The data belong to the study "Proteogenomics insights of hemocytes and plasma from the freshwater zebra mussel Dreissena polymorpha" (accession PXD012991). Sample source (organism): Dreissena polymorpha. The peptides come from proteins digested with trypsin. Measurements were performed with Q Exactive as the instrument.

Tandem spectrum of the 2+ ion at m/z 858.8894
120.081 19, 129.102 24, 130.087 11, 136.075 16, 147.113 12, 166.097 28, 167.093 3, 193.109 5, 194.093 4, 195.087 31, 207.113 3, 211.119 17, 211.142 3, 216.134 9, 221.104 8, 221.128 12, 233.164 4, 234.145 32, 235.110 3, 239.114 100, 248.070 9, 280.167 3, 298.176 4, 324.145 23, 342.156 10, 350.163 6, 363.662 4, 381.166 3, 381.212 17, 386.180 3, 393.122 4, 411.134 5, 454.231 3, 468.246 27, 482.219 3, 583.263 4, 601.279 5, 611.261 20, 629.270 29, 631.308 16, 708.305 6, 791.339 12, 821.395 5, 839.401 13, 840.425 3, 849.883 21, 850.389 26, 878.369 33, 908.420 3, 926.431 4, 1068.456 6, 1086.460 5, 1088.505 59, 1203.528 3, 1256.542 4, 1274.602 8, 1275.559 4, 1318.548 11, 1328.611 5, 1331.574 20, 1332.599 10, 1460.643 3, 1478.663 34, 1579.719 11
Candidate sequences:
1) HTFGGEPISC(cam)YSFSK - 99%
Modifications: carbamidomethylation on C10
Chemical formula: C77H109N19O24S
Precursor mass error: +1.7 ppm
Intensity explained: 80%
Backbone bonds with an ion: 12 of 14
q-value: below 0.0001
Protein: Actin-related protein 2/3 complex subunit (DPMN_024500, A0A9D4RBN6)
Protein positions: 5-19
Taxon: Dreissena polymorpha
Residues the ladder does not order: G4-E6
Peak assignments:
147.113	y1
234.145	y2
381.212	y3
468.246	y4
631.308	y5
791.339	y6
878.369	y7
1088.505	y9
1331.574	y12
1478.663	y13
1579.719	y14
239.114	b2
386.180	b3
629.270	b6
363.662	b7^2
839.401	b8
926.431	b9
1086.460	b10
129.102	y1-18
130.087	y1-17
216.134	y2-18
1256.542	y11-18
1460.643	y13-18
221.104	b2-18
482.219	b5-18
611.261	b6-18
708.305	b7-18
821.395	b8-18
908.420	b9-18
1068.456	b10-18
1318.548	b12-18
211.119	a2
849.883	prec-18^2
207.113	int. SF-28
211.142	int. PI
235.110	int. SF
248.070	int. SC(cam)
280.167	int. PIS-18
298.176	int. PIS
393.122	int. SC(cam)Y-18
411.134	int. SC(cam)Y
120.081	immonium F
136.075	immonium Y
850.389	prec-18^2 isotope